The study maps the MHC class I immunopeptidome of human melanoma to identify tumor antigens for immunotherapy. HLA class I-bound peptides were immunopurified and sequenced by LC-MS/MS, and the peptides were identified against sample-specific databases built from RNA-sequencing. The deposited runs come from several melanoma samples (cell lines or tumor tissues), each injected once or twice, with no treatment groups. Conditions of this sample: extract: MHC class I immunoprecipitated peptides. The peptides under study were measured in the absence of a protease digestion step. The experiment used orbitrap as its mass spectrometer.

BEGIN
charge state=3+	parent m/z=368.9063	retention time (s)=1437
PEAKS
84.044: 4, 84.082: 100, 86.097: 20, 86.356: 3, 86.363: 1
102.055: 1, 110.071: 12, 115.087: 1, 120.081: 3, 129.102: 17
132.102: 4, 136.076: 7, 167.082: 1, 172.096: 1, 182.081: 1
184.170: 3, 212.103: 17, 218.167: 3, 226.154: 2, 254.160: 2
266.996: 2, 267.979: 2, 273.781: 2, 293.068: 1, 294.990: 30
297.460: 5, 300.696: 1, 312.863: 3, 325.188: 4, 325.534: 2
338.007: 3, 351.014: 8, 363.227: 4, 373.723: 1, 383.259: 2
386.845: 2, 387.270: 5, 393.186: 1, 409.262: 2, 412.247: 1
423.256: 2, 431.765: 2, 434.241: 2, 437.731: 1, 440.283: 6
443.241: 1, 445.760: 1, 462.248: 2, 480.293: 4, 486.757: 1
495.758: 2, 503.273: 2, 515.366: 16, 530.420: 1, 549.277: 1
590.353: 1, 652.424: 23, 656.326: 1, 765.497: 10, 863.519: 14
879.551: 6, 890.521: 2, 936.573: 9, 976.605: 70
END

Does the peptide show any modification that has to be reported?
None.

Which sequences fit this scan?
KPNIHKRVL (99%)

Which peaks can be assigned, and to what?
84.08 [Imm-K-NH3], 86.10 [Imm-L/I], 110.07 [Imm-H], 132.10 [y1], 226.15 [b2], 325.19 [internal PNI], 363.23 [p-NH3+++], 383.26 [y6++], 387.27 [y3], 431.77 [y7-NH3++], 440.28 [y7++], 462.25 [internal PNIH], 480.29 [y8-NH3++], 515.37 [y4], 652.42 [y5], 879.55 [y7], 976.61 [y8]